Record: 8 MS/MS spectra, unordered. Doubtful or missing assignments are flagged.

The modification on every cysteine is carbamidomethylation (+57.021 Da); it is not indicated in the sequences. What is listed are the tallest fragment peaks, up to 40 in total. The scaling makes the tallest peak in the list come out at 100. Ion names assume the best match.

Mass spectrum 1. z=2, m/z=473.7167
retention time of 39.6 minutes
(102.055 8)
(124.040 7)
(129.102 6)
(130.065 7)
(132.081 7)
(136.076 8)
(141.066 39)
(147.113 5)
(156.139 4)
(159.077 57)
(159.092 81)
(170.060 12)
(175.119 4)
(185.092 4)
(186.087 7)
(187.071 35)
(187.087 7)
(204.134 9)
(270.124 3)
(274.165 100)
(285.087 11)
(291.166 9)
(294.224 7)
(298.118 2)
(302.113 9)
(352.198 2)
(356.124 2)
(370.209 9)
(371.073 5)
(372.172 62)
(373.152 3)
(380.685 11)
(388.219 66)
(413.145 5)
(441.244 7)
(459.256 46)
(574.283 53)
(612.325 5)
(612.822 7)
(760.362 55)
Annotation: 147.11 -> y1 +K, 204.13 -> y2 +G, 291.17 -> y3 +S, 388.22 -> y4 +P, 459.26 -> y5 +A, 574.28 -> y6 +D, 760.36 -> y7 +W, 380.69 -> y7++, 187.07 -> b2 +GE, 373.15 -> b3 +W, 129.10 -> y1-H2O, 370.21 -> y4-H2O, 441.24 -> y5-H2O, 372.17 -> y7-NH3++, 159.08 -> a2, 185.09 -> internal PS, 302.11 -> internal WD, 102.06 -> immonium E, 159.09 -> immonium W
Candidate: GEWDAPSGK
Chance of being right: 99%
Precursor mass error: -0.4 ppm
Protein match: Activated CDC42 kinase 1 (TNK2, Q07912)
Residues: 143-151

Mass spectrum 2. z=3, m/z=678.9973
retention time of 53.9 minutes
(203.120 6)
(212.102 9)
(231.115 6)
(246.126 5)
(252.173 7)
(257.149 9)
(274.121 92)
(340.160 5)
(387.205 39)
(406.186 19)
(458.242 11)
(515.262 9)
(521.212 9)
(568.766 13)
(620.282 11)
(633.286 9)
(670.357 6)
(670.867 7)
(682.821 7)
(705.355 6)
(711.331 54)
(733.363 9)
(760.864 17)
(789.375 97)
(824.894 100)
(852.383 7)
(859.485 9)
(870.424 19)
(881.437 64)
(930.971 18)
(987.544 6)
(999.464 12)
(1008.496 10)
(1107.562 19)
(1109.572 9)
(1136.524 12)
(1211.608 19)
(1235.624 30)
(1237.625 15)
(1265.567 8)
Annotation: 406.19 -> y3 +CAR, 521.21 -> y4 +D, 620.28 -> y5 +V, 733.36 -> y6 +L, 870.42 -> y7 +H, 999.46 -> y8 +E, 1136.52 -> y9 +H, 568.77 -> y9++, 1265.57 -> y10 +E, 633.29 -> y10++, 682.82 -> y11++ +V, 711.33 -> y12++ +G, 760.86 -> y13++ +V, 789.38 -> y14++ +G, 824.89 -> y15++ +A, 881.44 -> y16++ +L, 930.97 -> y17++ +V, 274.12 -> b2 +(carb)-MV, 387.21 -> b3 +L, 458.24 -> b4 +A, 515.26 -> b5 +G, 246.13 -> a2
Candidate: (carb)-MVLAGVGVEHEHLVDCAR
Chance of being right: 99%
Precursor mass error: -3.7 ppm
Protein match: Mitochondrial-processing peptidase subunit alpha (PMPCA, Q10713)
Residues: 251-268

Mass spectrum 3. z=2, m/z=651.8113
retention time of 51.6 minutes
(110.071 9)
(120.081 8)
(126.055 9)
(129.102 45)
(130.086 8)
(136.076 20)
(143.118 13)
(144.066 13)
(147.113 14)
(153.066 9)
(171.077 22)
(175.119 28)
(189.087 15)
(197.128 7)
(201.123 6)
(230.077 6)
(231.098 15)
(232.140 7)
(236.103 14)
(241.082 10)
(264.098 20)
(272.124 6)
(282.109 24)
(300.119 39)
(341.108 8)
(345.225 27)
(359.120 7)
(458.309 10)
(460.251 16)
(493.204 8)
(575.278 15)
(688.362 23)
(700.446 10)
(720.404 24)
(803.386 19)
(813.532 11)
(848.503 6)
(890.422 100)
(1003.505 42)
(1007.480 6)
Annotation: 175.12 -> y1 +R, 345.23 -> y3 +AV, 460.25 -> y4 +D, 575.28 -> y5 +D, 688.36 -> y6 +I, 803.39 -> y7 +D, 890.42 -> y8 +S, 1003.51 -> y9 +I, 300.12 -> b2 +(ac)-EQ, 282.11 -> b2-H2O, 144.07 -> a1, 272.12 -> a2, 201.12 -> internal IS
Candidate: (ac)-EQISDIDDAVR
Chance of being right: 99%
Precursor mass error: -1.4 ppm
Protein match: Activated RNA polymerase II transcriptional coactivator p15 (SUB1, P53999)
Residues: 115-125

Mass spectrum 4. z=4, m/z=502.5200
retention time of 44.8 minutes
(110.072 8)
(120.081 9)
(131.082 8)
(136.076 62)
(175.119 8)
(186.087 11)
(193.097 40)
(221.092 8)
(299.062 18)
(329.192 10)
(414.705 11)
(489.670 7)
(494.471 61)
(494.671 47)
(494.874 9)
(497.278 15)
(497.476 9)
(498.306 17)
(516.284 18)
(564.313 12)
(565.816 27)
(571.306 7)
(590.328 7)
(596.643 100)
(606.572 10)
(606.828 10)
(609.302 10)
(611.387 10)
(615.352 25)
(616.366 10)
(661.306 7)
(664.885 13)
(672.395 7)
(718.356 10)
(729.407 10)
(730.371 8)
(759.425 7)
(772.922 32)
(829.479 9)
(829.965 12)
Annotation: 175.12 -> y1 +R, 516.28 -> y8++, 565.82 -> y9++ +V, 615.35 -> y10++ +V, 664.89 -> y11++ +V, 729.41 -> y12++ +E, 772.92 -> y13++ +S, 221.09 -> b2 +YG, 193.10 -> a2, 136.08 -> immonium Y
Candidate: YGQISEVVVVKDRETQR at M+1
Chance of being right: 60%
Could also be: YGQ(deam)ISEVVVVKDRETQR, 30%
Protein match: Cold-inducible RNA-binding protein (CIRBP, Q14011)
Residues: 29-45

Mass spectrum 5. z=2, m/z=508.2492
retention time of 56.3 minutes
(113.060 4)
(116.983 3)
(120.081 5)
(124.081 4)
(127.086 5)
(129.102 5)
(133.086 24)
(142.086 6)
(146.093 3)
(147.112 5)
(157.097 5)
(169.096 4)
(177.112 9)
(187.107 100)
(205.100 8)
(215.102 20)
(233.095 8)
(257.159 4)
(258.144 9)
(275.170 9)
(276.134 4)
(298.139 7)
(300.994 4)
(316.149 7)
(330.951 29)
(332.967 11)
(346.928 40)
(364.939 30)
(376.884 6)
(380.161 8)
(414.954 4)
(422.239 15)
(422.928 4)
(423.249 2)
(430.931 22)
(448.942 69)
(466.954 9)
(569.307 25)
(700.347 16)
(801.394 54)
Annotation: 147.11 -> y1 +K, 275.17 -> y2 +Q, 422.24 -> y3 +F, 569.31 -> y4 +F, 700.35 -> y5 +M, 801.39 -> y6 +T, 215.10 -> b2 +DV, 316.15 -> b3 +T, 129.10 -> y1-H2O, 257.16 -> y2-H2O, 258.14 -> y2-NH3, 298.14 -> b3-H2O, 187.11 -> a2, 205.10 -> internal TM-CO, 233.10 -> internal TM, 276.13 -> internal FQ, 380.16 -> internal TMF, 120.08 -> immonium F
Candidate: DVTMFFQK
Chance of being right: 99%
Precursor mass error: -0.6 ppm
Protein match: UL16-binding protein 1 (ULBP1, Q9BZM6)
Residues: 177-184

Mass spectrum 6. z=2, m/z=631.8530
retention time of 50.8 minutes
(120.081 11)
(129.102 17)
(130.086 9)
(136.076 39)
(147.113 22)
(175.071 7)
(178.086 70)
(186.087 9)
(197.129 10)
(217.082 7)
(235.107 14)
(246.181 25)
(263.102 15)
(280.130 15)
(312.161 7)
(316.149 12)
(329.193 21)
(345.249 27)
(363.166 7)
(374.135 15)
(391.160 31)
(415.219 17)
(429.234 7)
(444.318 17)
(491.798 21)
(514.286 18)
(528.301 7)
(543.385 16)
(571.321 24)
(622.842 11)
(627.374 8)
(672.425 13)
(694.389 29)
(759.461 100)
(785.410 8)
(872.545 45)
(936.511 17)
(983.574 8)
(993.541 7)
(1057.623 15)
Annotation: 147.11 -> y1 +K, 246.18 -> y2 +V, 345.25 -> y3 +V, 444.32 -> y4 +V, 543.39 -> y5 +V, 672.43 -> y6 +E, 759.46 -> y7 +S, 872.55 -> y8 +I, 1057.62 -> y10 +GQ, 263.10 -> b2 +(ac)-YG, 391.16 -> b3 +Q, 129.10 -> y1-H2O, 130.09 -> y1-NH3, 983.57 -> y9-NH3, 491.80 -> y9-H2O++, 374.14 -> b3-NH3, 178.09 -> a1, 235.11 -> a2, 363.17 -> a3, 622.84 -> precursor-H2O++, 186.09 -> internal GQ, 217.08 -> internal SE, 316.15 -> internal SEV, 415.22 -> internal SEVV, 429.23 -> internal ISEV, 136.08 -> immonium Y
Candidate: (ac)-YGQISEVVVVK
Chance of being right: 99%
Precursor mass error: -0.3 ppm
Protein match: Cold-inducible RNA-binding protein (CIRBP, Q14011)
Residues: 29-39

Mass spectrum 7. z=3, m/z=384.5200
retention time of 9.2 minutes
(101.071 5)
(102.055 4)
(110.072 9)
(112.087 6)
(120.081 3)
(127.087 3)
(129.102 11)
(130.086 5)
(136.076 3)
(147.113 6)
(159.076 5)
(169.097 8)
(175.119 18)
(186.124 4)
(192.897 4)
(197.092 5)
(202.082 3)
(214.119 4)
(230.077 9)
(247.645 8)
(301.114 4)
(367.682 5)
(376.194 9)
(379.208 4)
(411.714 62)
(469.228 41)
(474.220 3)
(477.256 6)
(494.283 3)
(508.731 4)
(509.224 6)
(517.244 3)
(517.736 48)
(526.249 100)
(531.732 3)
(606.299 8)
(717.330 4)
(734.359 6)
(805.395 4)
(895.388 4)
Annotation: 175.12 -> y1 +R, 494.28 -> y3 +YR, 247.65 -> y3++, 376.19 -> y5++ +QE, 411.71 -> y6++ +A, 469.23 -> y7++ +D, 526.25 -> y8++ +N, 214.12 -> b2 +VN, 477.26 -> y3-NH3, 606.30 -> y4-NH3, 734.36 -> y5-NH3, 367.68 -> y5-NH3++, 805.40 -> y6-NH3, 517.24 -> y8-H2O++, 517.74 -> y8-NH3++, 197.09 -> b2-NH3, 186.12 -> a2, 202.08 -> internal ND-CO, 230.08 -> internal ND, 301.11 -> internal NDA, 101.07 -> immonium Q, 102.06 -> immonium E, 112.09 -> immonium R-NH3, 136.08 -> immonium Y
Candidate: VNDAQEYRR at M+1
Chance of being right: 85%
Protein match: Fetuin-B (FETUB, Q9UGM5)
Residues: 67-75

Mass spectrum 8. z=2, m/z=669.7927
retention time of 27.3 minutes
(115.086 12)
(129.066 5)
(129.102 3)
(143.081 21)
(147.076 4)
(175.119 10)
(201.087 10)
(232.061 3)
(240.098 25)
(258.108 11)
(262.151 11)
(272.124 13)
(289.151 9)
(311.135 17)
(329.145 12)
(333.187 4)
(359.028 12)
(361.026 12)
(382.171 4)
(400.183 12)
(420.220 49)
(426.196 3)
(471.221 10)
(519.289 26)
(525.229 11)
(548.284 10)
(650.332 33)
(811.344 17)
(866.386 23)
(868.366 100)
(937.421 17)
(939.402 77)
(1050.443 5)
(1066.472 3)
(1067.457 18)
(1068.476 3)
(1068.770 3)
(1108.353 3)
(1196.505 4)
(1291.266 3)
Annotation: 175.12 -> y1 +R, 262.15 -> y2 +S, 333.19 -> y3 +A, 420.22 -> y4 +S, 519.29 -> y5 +V, 650.33 -> y6 +M, 1067.46 -> y10, 1196.51 -> y11 +E, 143.08 -> b2 +AA, 272.12 -> b3 +E, 525.23 -> y10-H2O++, 115.09 -> a2, 258.11 -> internal Q(deam)AG
Candidate: AAEQ(deam)AGCMVSASR
Chance of being right: 80%
Could also be: AAEQAGCMVSASR at M+1, 20%
Protein match: Peroxisomal leader peptide-processing protease (TYSND1, Q2T9J0)
Residues: 11-23

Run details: Sample origin: Homo sapiens. Enzyme used for proteolysis: trypsin. For these spectra the fragmentation method was HCD.